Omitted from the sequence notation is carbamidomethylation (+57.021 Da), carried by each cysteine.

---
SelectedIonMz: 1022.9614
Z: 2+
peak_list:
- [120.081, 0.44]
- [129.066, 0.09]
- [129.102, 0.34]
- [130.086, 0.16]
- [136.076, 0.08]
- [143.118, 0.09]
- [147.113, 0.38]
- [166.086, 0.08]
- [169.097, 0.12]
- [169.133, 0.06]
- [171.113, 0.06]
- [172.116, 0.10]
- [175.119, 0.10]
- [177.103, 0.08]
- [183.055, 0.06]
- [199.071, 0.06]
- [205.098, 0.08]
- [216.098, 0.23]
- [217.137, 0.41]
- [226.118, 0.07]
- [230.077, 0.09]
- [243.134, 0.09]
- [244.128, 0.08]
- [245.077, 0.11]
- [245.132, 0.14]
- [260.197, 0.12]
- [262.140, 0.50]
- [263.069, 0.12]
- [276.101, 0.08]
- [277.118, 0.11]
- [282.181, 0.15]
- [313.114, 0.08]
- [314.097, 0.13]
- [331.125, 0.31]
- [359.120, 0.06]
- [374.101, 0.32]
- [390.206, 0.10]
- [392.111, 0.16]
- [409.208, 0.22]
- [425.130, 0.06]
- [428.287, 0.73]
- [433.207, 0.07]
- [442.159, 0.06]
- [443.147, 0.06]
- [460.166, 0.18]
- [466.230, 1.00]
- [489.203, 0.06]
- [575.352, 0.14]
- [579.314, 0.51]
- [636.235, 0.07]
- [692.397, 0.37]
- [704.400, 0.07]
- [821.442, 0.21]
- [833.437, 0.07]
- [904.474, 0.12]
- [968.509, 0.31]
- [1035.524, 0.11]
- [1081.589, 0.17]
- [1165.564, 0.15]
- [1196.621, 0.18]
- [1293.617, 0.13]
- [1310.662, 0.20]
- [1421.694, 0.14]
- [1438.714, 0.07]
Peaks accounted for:
mz,ion
147.113,y1+
262.140,y2+
409.208,y3+
466.230,y4+
579.314,y5+
692.397,y6+
821.442,y7+
968.509,y8+
1081.589,y9+
1196.621,y10+
1310.662,y11+
1438.714,y12+
216.098,b2+
331.125,b3+
460.166,b4+
129.102,y1-H2O+
130.086,y1-NH3+
244.128,y2-H2O+
1421.694,y12-NH3+
199.071,b2-NH3+
313.114,b3-H2O+
314.097,b3-NH3+
442.159,b4-H2O+
143.118,int(LG-CO)
171.113,int(LG)
177.103,int(GF-CO)
205.098,int(GF)
230.077,int(ND)
243.134,int(EL)
245.077,int(DE)
276.101,int(M[Oxidation]Q)
277.118,int(FE)
359.120,int(NDE)
374.101,int(DEM[Oxidation]-H2O)
392.111,int(DEM[Oxidation])
433.207,int(LGFD)
120.081,Imm-F
Top hit: TNDEM[Oxidation]QNDLFELLGFDK (confidence 99%)
Modified residues: oxidation on M5 | Elemental formula: C88H133N21O33S | Calculated mass: 2043.9095 Da | Precursor error: -0.6 ppm | Matched intensity: 68% | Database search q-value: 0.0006 | Neutral mass: 2043.908 Da | Order taken from the database: T1-N2

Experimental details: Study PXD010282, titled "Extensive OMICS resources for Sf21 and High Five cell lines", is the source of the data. Species in the dataset: Spodoptera frugiperda and Trichoplusia ni. Recorded for this sample: strain: Sf21; material: cells; extract: tryptic peptides, high pH reversed-phase prefractionated; method: MaxQuant Andromeda peak list, HCD FTMS. The protease here was trypsin. Multiply charged fragments may be listed at their singly charged m/z, since the data were charge-deconvoluted.